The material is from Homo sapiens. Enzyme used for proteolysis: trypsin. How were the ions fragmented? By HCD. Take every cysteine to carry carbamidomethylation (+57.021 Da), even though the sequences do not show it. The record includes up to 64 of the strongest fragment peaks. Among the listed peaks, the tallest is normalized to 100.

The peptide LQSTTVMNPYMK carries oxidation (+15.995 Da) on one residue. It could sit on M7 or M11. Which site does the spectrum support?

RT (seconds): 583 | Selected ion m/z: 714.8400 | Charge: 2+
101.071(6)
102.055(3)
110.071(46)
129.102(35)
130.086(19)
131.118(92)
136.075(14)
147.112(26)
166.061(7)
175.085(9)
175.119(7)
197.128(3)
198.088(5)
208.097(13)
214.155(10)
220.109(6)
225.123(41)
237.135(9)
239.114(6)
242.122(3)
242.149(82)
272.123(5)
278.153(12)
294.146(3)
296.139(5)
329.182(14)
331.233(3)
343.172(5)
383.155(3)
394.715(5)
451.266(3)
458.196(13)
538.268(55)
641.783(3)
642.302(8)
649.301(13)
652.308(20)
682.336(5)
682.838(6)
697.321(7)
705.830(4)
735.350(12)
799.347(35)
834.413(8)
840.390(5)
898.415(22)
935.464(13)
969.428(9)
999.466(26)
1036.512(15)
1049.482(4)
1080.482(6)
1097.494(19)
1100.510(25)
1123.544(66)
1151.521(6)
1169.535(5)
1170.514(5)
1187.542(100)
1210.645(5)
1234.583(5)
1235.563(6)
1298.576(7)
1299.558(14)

Fits M7, not M11: y_2 at 278.153, y_4 at 538.268 and y_5 at 652.308. The modification is assigned to M7: LQSTTVM(+15.99)NPYMK.

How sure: 0.90
Ions assigned: 101.071 immonium Q | 129.102 y_1-H2O | 130.086 y_1-NH3 | 136.075 immonium Y | 147.112 y_1 | 214.155 a_2 | 225.123 b_2-NH3 | 242.149 b_2 | 278.153 y_2 | 329.182 b_3 | 538.268 y_4 | 649.301 y_11-H2O^2 | 652.308 y_5 | 735.350 y_6-CH4SO | 799.347 y_6 | 834.413 y_7-CH4SO | 898.415 y_7 | 935.464 y_8-CH4SO | 999.466 y_8 | 1036.512 y_9-CH4SO | 1100.510 y_9 | 1123.544 y_10-CH4SO | 1169.535 y_10-H2O | 1170.514 y_10-NH3 | 1187.542 y_10 | 1298.576 y_11-NH3